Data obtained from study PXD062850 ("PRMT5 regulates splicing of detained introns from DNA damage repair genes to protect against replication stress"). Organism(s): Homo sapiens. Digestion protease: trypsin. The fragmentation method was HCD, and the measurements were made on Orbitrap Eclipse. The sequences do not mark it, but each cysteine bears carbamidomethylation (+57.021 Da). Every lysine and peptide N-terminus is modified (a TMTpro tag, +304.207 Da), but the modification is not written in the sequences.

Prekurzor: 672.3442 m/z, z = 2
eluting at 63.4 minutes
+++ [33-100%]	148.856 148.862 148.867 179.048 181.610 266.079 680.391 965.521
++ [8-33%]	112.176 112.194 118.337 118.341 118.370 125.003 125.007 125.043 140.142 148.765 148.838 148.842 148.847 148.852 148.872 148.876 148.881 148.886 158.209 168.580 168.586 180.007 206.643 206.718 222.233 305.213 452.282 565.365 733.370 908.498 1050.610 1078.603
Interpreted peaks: 179.048 -> y1 +C; 266.079 -> y2 +S; 452.282 -> b1 +F; 565.365 -> b2 +I; 680.391 -> b3 +D; 908.498 -> b5 +LD; 965.521 -> b6 +G; 1078.603 -> b7 +L; 1050.610 -> a7; 305.213 -> whole tag
Potential peptides:
#1 FIDLDGLSC 0.99
PTMs: only the fixed ones
Chemical formula: C53[13C]7H95N11[15N]2O19S
Calculated monoisotopic mass: 1342.6763 Da
Intensity explained: 32%
Backbone bonds with an ion: 7 of 8
Protein match: Disheveled-associated activator of morphogenesis 1 (DAAM1, Q9Y4D1)
Protein positions: 152-160
Residues whose order the peaks leave open: L4-D5